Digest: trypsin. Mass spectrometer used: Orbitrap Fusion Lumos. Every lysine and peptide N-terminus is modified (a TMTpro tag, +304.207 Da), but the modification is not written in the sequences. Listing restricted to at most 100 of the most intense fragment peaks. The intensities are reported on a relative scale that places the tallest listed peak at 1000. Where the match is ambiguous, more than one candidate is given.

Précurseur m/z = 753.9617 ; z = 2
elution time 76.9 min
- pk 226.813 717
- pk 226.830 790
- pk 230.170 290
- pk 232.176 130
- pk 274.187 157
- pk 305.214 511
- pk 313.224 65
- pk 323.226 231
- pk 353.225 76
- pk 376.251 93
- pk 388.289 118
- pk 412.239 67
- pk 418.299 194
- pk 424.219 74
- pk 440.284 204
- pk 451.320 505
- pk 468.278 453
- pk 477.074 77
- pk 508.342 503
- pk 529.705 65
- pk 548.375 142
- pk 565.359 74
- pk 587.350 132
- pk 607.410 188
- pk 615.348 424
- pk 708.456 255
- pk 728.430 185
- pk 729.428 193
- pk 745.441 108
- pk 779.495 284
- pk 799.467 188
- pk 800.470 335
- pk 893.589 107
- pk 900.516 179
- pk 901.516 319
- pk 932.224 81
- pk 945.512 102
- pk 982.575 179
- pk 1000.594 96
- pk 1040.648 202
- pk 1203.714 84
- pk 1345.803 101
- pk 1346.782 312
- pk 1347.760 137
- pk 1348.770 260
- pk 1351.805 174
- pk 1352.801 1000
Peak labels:
y1 +K 451.320
y2 +G 508.342
y3 +V 607.410
y4 +T 708.456
y5 +A 779.495
b1 +Y 468.278
b2 +F 615.348
b3 +L 728.430
b4 +A 799.467
b5 +T 900.516
a1 440.284
a2 587.350
cleaved tag 305.214
Candidate: YFLATVGK (0.99)
Chemical formula: C60[13C]14H117N11[15N]4O17 | Precursor mass error: -1.0 ppm | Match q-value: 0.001 | Observed mass: 1505.909 Da